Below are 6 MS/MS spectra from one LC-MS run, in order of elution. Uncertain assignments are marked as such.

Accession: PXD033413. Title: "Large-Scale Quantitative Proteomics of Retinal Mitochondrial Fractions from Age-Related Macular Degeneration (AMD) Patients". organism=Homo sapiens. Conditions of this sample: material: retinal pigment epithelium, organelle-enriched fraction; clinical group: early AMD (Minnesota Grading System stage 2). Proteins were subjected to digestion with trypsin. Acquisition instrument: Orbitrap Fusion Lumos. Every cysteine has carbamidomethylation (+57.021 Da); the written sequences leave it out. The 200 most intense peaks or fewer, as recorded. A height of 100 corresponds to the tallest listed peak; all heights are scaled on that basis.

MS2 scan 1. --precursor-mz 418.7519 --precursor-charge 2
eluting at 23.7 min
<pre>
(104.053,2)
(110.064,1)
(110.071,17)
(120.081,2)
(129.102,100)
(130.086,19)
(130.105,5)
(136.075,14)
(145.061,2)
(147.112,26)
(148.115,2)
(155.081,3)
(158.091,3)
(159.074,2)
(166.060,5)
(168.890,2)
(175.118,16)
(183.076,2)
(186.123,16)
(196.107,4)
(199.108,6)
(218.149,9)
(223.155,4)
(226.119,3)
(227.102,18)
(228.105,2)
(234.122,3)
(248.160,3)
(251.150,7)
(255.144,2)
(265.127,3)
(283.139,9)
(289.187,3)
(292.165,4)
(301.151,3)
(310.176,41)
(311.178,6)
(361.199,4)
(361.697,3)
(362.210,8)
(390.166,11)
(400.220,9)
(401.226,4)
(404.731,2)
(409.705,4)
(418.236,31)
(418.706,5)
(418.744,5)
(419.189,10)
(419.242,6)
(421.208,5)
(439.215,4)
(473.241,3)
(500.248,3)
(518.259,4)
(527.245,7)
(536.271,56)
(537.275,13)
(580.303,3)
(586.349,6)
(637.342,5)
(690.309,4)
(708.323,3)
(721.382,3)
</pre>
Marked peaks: 147.112: y(1) | 218.149: y(2) | 289.187: y(3) | 292.165: b(2) | 129.102: y(1)-H2O | 130.086: y(1)-NH3 | 400.220: y(4)-NH3 | 136.075: immonium Y | 130.105: y(1)-H2O+i | 148.115: y(1)+i | 401.226: y(4)-NH3+i
Putative peptide: KYKQAAK (0.45); alternatively IHAGPITK (0.10); alternatively something else (0.45)
The evidence is split between these peptides.

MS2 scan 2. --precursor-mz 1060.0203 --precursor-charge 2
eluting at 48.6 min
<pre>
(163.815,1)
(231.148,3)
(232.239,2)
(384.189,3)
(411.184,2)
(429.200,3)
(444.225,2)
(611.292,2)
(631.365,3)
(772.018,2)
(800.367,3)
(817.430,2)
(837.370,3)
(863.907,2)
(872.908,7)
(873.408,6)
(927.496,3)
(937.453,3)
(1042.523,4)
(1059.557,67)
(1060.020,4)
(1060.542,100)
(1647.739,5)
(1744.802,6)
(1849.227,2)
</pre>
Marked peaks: 837.370: y(7) | 1647.739: y(14) | 1744.802: y(15) | 872.908: y(15)(2+) | 863.907: y(15)-H2O(2+) | 937.453: y(16)-H2O(2+) | 1060.020: precursor(2+) | 873.408: y(15)(2+)+i
Putative peptide: KVFPPDEIEQVSNKDDMK (0.60); alternatively something else (0.40)

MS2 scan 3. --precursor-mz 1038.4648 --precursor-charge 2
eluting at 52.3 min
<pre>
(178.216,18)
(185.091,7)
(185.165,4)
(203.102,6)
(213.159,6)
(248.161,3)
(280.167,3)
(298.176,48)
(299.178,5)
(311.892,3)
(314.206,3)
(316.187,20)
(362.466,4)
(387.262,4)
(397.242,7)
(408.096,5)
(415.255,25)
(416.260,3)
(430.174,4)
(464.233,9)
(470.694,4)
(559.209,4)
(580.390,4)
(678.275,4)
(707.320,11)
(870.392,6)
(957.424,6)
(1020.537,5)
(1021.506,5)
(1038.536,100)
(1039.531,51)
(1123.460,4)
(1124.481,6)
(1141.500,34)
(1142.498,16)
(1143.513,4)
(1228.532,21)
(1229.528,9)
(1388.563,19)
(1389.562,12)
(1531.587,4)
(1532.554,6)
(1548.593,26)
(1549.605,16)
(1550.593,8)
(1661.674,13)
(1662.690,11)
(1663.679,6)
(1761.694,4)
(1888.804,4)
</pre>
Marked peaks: 248.161: y(2) | 464.233: y(4) | 707.320: y(6) | 870.392: y(7) | 957.424: y(8) | 1141.500: y(10) | 1228.532: y(11) | 1388.563: y(12) | 1548.593: y(13) | 1661.674: y(14) | 203.102: b(2) | 316.187: b(3) | 415.255: b(4) | 1124.481: y(10)-NH3 | 185.091: b(2)-H2O | 298.176: b(3)-H2O | 397.242: b(4)-H2O | 387.262: a(4) | 185.165: internal IV-CO | 213.159: internal IV | 314.206: internal TIV | 678.275: internal PSSYNE | 299.178: b(3)-H2O+i | 416.260: b(4)+i | 1142.498: y(10)+i | 1229.528: y(11)+i | 1389.562: y(12)+i | 1549.605: y(13)+i | 1662.690: y(14)+i | 1663.679: y(14)+2i
Putative peptide: TTIVICCSPSSYNESETK (0.99)
Calculated monoisotopic mass: 2074.9187 Da
Precursor mass error: -1.8 ppm
From protein: Kinesin-1 heavy chain (KIF5B, P33176)
Residues: 296-313
Taxon: Homo sapiens
Order taken from the database: P9-S10, N13-E14, S15-E16, T17-K18

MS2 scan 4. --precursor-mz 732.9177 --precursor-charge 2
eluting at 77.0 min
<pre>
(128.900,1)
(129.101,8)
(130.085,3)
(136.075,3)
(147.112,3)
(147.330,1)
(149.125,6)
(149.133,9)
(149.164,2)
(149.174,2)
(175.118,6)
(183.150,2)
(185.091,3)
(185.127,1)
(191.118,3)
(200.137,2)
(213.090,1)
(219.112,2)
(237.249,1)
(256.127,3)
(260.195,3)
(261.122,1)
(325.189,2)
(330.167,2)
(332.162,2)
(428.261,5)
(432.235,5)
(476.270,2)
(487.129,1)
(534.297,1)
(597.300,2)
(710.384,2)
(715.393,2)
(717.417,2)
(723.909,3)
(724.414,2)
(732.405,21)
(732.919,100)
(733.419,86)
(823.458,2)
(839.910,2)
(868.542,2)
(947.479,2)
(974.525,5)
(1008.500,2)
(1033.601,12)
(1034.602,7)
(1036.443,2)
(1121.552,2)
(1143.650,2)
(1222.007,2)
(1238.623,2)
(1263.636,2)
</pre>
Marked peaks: 175.118: y(1) | 597.300: y(5) | 710.384: y(6) | 823.458: y(7) | 1033.601: y(9) | 219.112: b(2) | 432.235: b(4) | 868.542: b(8) | 1143.650: b(11) | 191.118: a(2) | 723.909: precursor-H2O(2+) | 732.919: precursor(2+) | 724.414: precursor-H2O(2+)+i | 733.419: precursor(2+)+i | 1034.602: y(9)+i
Putative peptide: AFGRPILLSSTFR (0.99)
Calculated monoisotopic mass: 1463.8249 Da
Precursor mass error: -2.8 ppm
From protein: ATP-binding cassette sub-family C member 9 (ABCC9, O60706)
Residues: 292-304
Taxon: Homo sapiens
Order taken from the database: A1-F2, G3-R4, P5-I6, S9-T11
Probably mixed in: TTAAM[Oxidation]WALQTVEK (2+), giving 147.112: y(1) | 476.270: y(4) | 717.417: y(6) | 974.525: y(8) | 1263.636: y(11)

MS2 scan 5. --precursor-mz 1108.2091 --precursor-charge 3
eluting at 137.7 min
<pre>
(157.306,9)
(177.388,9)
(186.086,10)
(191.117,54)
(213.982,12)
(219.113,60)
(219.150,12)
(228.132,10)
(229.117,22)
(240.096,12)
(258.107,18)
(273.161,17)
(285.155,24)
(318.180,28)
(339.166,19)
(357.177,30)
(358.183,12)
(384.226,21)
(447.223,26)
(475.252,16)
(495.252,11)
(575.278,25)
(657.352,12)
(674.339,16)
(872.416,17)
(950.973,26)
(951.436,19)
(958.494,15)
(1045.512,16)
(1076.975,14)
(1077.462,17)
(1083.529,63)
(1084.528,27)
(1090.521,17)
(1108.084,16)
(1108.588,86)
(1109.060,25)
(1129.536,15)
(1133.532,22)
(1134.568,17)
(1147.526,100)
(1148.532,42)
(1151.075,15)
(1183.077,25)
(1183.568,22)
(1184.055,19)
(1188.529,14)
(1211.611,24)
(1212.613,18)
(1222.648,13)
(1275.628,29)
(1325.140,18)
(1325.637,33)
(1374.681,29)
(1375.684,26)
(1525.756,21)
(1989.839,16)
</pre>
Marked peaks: 475.252: y(4) | 1147.526: y(10) | 1275.628: y(11) | 1374.681: y(12) | 1076.975: y(18)(2+) | 1133.532: y(19)(2+) | 1183.077: y(20)(2+) | 1325.140: y(23)(2+) | 1084.528: y(28)(3+) | 219.113: b(2) | 318.180: b(3) | 447.223: b(4) | 575.278: b(5) | 674.339: b(6) | 958.494: b(9) | 1083.529: y(10)-CH4SO | 1129.536: y(10)-H2O | 191.117: a(2) | 186.086: internal AN | 228.132: internal QV | 229.117: internal VE | 240.096: internal EQ-H2O | 258.107: internal EQ | 285.155: internal VAN | 339.166: internal VEQ-H2O | 357.177: internal VEQ | 384.226: internal VANV | 358.183: internal VEQ+i | 1148.532: y(10)+i | 1183.568: y(20)(2+)+i | 1325.637: y(23)(2+)+i | 1375.684: y(12)+i
Putative peptide: AFVEQVANVVLYSSDYYVKPVAM[Oxidation]EEAQEK (0.90)
Calculated monoisotopic mass: 3321.6115 Da
Precursor mass error: -1.8 ppm
From protein: S-arrestin (SAG, P10523)
Residues: 243-271
Taxon: Homo sapiens
Order taken from the database: A7-V9, Y12-Y17, P20-E25, A26-K29

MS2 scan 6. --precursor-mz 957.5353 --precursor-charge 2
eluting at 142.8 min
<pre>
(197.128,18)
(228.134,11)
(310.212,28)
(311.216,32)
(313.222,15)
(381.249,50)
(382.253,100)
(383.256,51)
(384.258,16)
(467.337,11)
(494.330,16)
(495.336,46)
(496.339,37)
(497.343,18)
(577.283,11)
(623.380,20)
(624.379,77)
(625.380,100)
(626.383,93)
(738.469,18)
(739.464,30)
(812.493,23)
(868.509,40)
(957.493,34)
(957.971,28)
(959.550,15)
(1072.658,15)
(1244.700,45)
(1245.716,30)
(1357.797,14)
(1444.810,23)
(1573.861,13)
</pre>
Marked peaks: 812.493: y(7) | 959.550: y(8) | 1072.658: y(9) | 1244.700: y(11) | 1357.797: y(12) | 1444.810: y(13) | 1573.861: y(14) | 228.134: b(3)
Putative peptide: VAGLESLGDLFPNLTVIR (0.90)
Calculated monoisotopic mass: 1913.0622 Da
Precursor mass error: -3.2 ppm
From protein: Insulin-like growth factor 1 receptor (IGF1R, P08069)
Residues: 90-107
Taxon: Homo sapiens
Order taken from the database: V1-G3, G8-D9, P12-R18